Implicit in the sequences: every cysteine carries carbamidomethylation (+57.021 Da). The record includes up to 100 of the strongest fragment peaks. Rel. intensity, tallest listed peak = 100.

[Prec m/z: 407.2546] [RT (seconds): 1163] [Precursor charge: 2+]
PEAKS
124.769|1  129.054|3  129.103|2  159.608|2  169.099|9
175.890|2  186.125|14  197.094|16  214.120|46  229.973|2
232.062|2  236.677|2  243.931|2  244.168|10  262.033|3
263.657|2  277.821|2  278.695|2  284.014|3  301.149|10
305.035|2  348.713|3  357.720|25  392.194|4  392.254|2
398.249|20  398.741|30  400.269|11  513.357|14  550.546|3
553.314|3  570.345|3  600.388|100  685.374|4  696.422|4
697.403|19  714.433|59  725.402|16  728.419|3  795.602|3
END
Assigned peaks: y2 +PK (244.168) | y3 +R (400.269) | y4 +L (513.357) | y5 +S (600.388) | y6 +N (714.433) | y6++ (357.720) | b2 +VN (214.120) | b5 +SLR (570.345) | y1-H2O (129.103) | y6-H2O (696.422) | y6-NH3 (697.403) | y6-H2O++ (348.713) | b2-NH3 (197.094) | b5-NH3 (553.314) | a2 (186.125) | parent-H2O++ (398.249) | parent-NH3++ (398.741)
Suggested sequence: VNSLRPK, 0.99
Formula: C35H64N12O10
Calculated monoisotopic mass: 812.4868 Da
Matched intensity: 82%
Bond coverage: 5 of 6
Source protein: G-patch domain and KOW motifs-containing protein (GPKOW, Q92917)
Taxon: Homo sapiens
Precursor neutral mass: 812.495 Da
Order not shown by the fragments: P6-K7

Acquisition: Taxonomy: Homo sapiens. Digested with trypsin. The peptide ions were fragmented by HCD.